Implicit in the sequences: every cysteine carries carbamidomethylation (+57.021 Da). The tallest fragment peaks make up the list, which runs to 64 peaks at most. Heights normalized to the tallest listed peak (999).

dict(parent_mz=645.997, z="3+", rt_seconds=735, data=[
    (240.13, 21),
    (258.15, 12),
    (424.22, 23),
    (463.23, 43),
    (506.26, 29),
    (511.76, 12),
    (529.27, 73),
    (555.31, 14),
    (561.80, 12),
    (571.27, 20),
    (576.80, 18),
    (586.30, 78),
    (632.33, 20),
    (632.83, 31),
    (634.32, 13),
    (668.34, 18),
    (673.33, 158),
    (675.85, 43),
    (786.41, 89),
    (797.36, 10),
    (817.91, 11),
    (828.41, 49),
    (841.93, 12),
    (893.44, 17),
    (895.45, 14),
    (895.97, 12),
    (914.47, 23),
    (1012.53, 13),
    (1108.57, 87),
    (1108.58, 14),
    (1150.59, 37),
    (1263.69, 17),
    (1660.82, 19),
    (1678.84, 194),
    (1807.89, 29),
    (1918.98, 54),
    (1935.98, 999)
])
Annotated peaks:
| m/z | ion |
|---|---|
| 240.13 | b2-H2O |
| 258.15 | b2 |
| 424.22 | b4-H2O |
| 463.23 | b8++ |
| 506.26 | y10++ |
| 511.76 | b9++ |
| 529.27 | y5 |
| 571.27 | int PSKEE |
| 586.30 | y6 |
| 632.33 | b11++ |
| 673.33 | y7 |
| 675.85 | b12++ |
| 786.41 | y8 |
| 828.41 | b7 |
| 895.45 | y17-H2O++ |
| 914.47 | y9 |
| 1108.57 | y11 |
| 1150.59 | b10 |
| 1660.82 | y16-H2O |
| 1678.84 | y16 |
| 1807.89 | y17 |
| 1935.98 | precursor |
Top candidate: KEPSKEEPPQLSGPEAGR (confidence 0.99)
Modifications: none
Chemical formula: C82H134N24O30
Matched intensity: 89%
Cleavages seen: 9 of 17
Precursor neutral mass: 1934.969 Da
Order not fixed by the main ion series: P3-E7, P14-R18

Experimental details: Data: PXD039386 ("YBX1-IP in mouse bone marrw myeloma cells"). The sample was taken from Mus musculus. Sample details: material: bone marrow myeloma cells; treatment: immunoprecipitation with anti-YBX1 antibody; extract: YBX1 immunoprecipitate, in-gel trypsin digest. For digestion, trypsin was used. Acquisition details: instrument Q Exactive HF, fragmentation CID.